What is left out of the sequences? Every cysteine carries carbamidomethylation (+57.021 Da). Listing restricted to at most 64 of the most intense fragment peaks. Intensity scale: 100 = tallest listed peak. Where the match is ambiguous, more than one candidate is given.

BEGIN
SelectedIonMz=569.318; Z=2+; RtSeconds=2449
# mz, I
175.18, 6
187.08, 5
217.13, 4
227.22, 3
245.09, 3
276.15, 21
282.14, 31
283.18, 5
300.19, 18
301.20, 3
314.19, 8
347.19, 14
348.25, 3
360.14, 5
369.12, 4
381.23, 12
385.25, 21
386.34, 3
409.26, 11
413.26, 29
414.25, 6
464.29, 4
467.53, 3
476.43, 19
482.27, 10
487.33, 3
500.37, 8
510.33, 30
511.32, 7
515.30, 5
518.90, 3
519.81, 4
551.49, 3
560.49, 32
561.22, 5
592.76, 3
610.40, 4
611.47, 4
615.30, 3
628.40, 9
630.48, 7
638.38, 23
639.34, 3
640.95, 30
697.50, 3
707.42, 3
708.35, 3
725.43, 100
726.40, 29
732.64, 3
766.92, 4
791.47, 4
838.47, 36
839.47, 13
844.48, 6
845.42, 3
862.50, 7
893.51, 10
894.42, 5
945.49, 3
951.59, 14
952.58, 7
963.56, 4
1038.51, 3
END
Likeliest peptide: VSLLSQYATR (confidence 99%)
Modified residues: none; Matched intensity: 76%; Bonds covered: 9 of 9; Protein match: ATP synthase epsilon chain (atpC, U1FFG7); Residues: 79-88; Neutral mass: 1136.621 Da; Stretches of unproven order: none
Annotated peaks:
ion	m/z
y1	175.18
b2	187.08
y2	276.15
b3-H2O	282.14
b3	300.19
y3	347.19
a4	385.25
b4	413.26
b4+i	414.25
y8^2	476.43
b5-H2O	482.27
b5	500.37
y4	510.33
y4+i	511.32
y9^2	519.81
parent-H2O^2	560.49
b6-H2O	610.40
b6	628.40
y5	638.38
y5+i	639.34
y6-H2O	707.42
y6	725.43
y6+i	726.40
b7	791.47
y7	838.47
y7+i	839.47
b8-H2O	844.48
b8	862.50
b9-H2O	945.49
y8	951.59
y8+i	952.58
b9	963.56
y9	1038.51

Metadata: Sample from Cutibacterium granulosum DSM 20700. The sample was digested using trypsin. Acquired on Orbitrap Fusion Lumos with CID. Fragments were measured at unit resolution, so match them within 0.5 m/z.